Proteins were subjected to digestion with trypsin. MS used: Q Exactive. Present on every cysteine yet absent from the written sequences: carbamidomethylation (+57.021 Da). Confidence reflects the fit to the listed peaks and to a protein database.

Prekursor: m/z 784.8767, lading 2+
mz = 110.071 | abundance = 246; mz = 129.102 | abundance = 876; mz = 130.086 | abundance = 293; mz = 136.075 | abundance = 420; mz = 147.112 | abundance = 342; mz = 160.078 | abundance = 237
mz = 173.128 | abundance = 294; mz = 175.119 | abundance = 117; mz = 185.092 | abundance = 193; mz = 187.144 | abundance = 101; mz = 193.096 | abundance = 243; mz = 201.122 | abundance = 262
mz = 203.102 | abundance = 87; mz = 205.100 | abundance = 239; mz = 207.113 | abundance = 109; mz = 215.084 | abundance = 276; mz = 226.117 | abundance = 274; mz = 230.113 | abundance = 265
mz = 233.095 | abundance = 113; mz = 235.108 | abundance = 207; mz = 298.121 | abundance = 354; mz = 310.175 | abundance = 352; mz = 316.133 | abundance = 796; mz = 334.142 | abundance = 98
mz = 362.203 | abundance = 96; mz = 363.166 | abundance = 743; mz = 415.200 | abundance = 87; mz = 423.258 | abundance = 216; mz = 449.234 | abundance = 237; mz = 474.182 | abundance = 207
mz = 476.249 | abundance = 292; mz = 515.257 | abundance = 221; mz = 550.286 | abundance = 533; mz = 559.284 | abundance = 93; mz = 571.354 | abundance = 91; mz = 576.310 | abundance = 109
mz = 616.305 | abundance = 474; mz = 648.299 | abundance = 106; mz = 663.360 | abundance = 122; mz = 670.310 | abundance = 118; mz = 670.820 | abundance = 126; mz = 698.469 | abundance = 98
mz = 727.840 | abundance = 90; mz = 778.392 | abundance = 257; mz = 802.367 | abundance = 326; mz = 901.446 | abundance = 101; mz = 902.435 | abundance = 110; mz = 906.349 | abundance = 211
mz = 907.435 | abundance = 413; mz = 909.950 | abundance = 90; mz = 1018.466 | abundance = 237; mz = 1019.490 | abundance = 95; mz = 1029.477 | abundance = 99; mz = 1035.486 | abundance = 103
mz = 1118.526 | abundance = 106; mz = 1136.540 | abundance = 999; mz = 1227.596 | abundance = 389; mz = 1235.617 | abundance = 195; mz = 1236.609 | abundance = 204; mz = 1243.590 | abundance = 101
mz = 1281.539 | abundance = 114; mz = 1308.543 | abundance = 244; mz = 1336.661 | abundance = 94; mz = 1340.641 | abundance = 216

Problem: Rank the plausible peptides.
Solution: {"MTTVTQEDITSNTK": "high"}

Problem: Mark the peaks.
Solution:
- 129.102: y1-H2O
- 130.086: y1-NH3
- 147.112: y1
- 205.100: a2
- 215.084: b2-H2O
- 233.095: b2
- 316.133: b3-H2O
- 334.142: b3
- 362.203: y3
- 415.200: b4-H2O
- 449.234: y4
- 474.182: int TQED
- 550.286: y5
- 663.360: y6
- 778.392: y7
- 907.435: y8
- 1018.466: y9-NH3
- 1035.486: y9
- 1118.526: y10-H2O
- 1136.540: y10
- 1235.617: y11
- 1336.661: y12

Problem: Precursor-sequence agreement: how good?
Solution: Since the calculated m/z is 784.8773, the error works out to -0.7 ppm.